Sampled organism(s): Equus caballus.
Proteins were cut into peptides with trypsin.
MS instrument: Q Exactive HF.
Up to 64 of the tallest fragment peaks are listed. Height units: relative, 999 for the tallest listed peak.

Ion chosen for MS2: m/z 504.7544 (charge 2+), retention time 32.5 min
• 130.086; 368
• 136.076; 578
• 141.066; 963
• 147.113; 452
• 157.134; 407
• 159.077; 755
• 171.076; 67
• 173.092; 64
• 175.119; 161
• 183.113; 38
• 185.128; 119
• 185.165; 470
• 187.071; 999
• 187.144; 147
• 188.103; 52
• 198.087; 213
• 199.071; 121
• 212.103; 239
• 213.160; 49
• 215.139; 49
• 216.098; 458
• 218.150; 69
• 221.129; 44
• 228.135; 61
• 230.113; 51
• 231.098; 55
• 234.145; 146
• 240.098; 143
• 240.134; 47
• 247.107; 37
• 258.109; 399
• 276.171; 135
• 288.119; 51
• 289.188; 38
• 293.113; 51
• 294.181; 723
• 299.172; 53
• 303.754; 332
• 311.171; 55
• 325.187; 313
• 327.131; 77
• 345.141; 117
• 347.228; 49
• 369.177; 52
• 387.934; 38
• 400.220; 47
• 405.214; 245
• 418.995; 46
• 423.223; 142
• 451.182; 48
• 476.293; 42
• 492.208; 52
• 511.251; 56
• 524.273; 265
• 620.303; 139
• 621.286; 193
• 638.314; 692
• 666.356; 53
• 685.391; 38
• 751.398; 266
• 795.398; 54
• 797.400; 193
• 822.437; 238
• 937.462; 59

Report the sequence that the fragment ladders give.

The uncharged mass of the precursor at m/z 504.7544 (2+) is 1007.494 Da.

The y ladder begins at 19.018 (water plus a proton) and is read from the C-terminus:
y1 147.113: +128.095 = K
y2 294.181: +147.068 = F
y3 423.223: +129.042 = E
y4 524.273: +101.050 = T
y5 638.314: +114.041 = N
y6 751.398: +113.084 = L/I
y7 822.437: +71.039 = A
y8 937.462: +115.025 = D
End of the y ladder to MH+: 71.04 = A

b ions, from the N-terminus, starting at a proton (1.007):
b? 187.071: +186.064 = a gap (could be W, or A + D, or E + G, in either order)
b? 258.109: +71.038 = A

The matching peptide is ADAINTEFK; 1007.492 Da is its calculated mass. The masses do not tell L from I, so that choice is not read from the ladders.

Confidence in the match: 0.99
Annotation:
187.071  b2
159.077  a2
294.181  y2
638.314  y5
216.098  int. NT
147.113  y1
157.134  int. AI-CO
258.109  b3
130.086  y1-NH3
751.398  y6
524.273  y4
405.214  y3-H2O
822.437  y7
198.087  int. NT-H2O
621.286  y5-NH3
240.098  b3-H2O
423.223  y3
620.303  y5-H2O
276.171  y2-H2O
185.128  int. AI
345.141  int. NTE
327.131  int. NTE-H2O
228.135  int. IN
937.462  y8
231.098  int. TE
299.172  int. AIN
492.208  int. NTEF
188.103  int. NT-CO
230.113  a3
400.220  int. AINT